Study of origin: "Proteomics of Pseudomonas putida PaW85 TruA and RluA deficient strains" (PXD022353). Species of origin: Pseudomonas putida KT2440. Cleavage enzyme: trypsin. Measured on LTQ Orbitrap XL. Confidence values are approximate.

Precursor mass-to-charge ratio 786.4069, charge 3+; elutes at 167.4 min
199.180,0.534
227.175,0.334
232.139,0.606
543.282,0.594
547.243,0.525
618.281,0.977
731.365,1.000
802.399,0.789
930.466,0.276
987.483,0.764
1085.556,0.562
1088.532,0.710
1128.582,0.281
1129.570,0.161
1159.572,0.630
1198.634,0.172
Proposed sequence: LLGFDKDPQAIATGQALAAEDGR [0.99]
PTMs: none | Formula: C102H165N29O35 | Monoisotopic mass: 2356.2023 Da | Mass error: -1.4 ppm | Matched intensity: 95% | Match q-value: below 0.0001 | Organism: Pseudomonas putida
Peak annotations: 232.139 = y(2)+; 547.243 = y(5)+; 618.281 = y(6)+; 731.365 = y(7)+; 802.399 = y(8)+; 930.466 = y(9)+; 987.483 = y(10)+; 1088.532 = y(11)+; 1159.572 = y(12)+; 227.175 = b(2)+; 1085.556 = b(10)+; 543.282 = b(10)++; 1198.634 = b(11)+; 199.180 = a(2)+